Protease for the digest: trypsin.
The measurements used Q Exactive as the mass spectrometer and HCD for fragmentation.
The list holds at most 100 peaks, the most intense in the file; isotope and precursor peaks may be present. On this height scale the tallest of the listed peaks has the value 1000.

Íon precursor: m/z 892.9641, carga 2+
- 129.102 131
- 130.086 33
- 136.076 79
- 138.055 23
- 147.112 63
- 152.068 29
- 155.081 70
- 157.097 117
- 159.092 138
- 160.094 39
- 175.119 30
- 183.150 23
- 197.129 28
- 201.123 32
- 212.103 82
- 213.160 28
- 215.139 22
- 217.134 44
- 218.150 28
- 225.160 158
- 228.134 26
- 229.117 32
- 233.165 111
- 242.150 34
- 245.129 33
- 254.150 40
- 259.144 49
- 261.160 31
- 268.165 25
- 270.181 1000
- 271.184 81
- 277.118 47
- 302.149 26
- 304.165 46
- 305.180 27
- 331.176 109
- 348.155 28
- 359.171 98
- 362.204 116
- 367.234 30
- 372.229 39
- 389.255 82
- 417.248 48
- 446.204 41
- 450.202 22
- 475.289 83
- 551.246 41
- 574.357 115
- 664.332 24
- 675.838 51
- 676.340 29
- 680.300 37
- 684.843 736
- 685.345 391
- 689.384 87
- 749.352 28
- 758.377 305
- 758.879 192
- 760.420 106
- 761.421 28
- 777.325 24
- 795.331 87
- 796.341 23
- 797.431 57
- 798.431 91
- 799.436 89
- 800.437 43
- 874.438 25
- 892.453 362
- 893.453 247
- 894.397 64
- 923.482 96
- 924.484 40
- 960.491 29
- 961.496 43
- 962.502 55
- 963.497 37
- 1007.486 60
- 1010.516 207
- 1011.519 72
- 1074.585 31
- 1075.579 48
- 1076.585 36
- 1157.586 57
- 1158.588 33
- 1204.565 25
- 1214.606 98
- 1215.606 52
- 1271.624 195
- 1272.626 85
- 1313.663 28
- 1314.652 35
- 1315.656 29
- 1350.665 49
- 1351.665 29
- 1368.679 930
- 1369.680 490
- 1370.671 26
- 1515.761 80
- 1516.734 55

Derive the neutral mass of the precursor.
Neutral mass = 2 × (m/z − 1.00728) = 1783.914 Da.

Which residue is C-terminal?
Lysine (K)

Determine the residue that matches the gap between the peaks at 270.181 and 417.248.
They sit 147.067 apart, and that matches phenylalanine (F) (residue mass 147.068).

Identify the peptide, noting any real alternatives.
GVIFPGGFSYADVLGSAK
Match probability: 99%

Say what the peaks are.
mz,ion
129.10,a2
130.09,y1-NH3
136.08,imm(Y)
147.11,y1
155.08,int(PG)
157.10,b2
201.12,y2-NH3
212.10,int(PGG)
213.16,int(VI)
217.13,int(FP-CO)
218.15,y2
233.17,int(IF-CO)
245.13,int(FP)
261.16,int(IF)
270.18,b3
271.18,b3 M+1
302.15,int(FPG)
305.18,y3
359.17,int(FPGG)
362.20,y4
389.26,a4
417.25,b4
446.20,int(PGGFS)
475.29,y5
574.36,y6
675.84,y14-H2O^2
676.34,y14-H2O^2 M+1
684.84,y14^2
685.35,y14^2 M+1
689.38,y7
758.38,y15^2
758.88,y15^2 M+1
760.42,y8
761.42,y8 M+1
923.48,y9
924.48,y9 M+1
1010.52,y10
1011.52,y10 M+1
1157.59,y11
1158.59,y11 M+1
1214.61,y12
1215.61,y12 M+1
1271.62,y13
1272.63,y13 M+1
1350.67,y14-H2O
1351.67,y14-H2O M+1
1368.68,y14
1369.68,y14 M+1
1515.76,y15

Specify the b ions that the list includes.
b2, b3 and b4.

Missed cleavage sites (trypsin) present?
Zero missed sites.

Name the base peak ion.
That peak, m/z 270.181, is b3: the first 3 residues (GVI), charge 1+.

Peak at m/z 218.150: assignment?
It is y2 at m/z 218.150: the last 2 residues (AK), charge 1+.